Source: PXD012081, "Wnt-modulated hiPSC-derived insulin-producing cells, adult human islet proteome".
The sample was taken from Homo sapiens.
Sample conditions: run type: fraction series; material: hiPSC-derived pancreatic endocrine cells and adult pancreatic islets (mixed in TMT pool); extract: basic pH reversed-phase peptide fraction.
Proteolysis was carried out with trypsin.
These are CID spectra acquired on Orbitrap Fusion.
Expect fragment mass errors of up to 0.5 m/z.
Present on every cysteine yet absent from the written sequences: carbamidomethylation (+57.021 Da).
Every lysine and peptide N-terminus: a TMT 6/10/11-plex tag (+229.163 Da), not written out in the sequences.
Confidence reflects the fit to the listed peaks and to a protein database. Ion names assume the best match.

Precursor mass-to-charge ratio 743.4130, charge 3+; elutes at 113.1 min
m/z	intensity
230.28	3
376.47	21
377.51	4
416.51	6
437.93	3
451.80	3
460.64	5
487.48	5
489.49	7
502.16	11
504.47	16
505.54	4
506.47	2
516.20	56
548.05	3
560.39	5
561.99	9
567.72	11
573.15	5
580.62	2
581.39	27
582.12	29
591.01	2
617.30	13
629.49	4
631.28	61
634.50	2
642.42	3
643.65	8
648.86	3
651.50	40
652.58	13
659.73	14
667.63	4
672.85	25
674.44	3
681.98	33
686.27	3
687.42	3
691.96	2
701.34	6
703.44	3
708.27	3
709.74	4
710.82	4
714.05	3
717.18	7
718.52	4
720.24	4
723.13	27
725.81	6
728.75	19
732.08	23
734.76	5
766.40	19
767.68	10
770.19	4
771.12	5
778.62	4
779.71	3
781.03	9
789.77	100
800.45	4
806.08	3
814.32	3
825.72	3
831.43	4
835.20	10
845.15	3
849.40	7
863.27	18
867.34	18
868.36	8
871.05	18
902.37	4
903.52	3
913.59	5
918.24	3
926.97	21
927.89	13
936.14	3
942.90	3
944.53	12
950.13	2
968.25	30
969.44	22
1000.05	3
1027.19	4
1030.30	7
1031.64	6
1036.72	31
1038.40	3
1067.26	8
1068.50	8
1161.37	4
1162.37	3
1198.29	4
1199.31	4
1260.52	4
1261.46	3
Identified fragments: 376.47 y1; 504.47 y2; 651.50 y3; 766.40 y4; 867.34 y5; 703.44 b4; 831.43 b5; 516.20 b7^2; 581.39 b8^2; 631.28 b9^2; 732.08 b11^2; 789.77 b12^2; 863.27 b13^2; 926.97 b14^2; 723.13 b11-H2O^2; 672.85 b10-NH3^2 or b10-H2O^2; 377.51 y1+i; 505.54 y2+i; 652.58 y3+i; 868.36 y5+i
Top candidate: RFGIQAQMVTTDFQK
Posterior probability: 99%
Protein's organism: Homo sapiens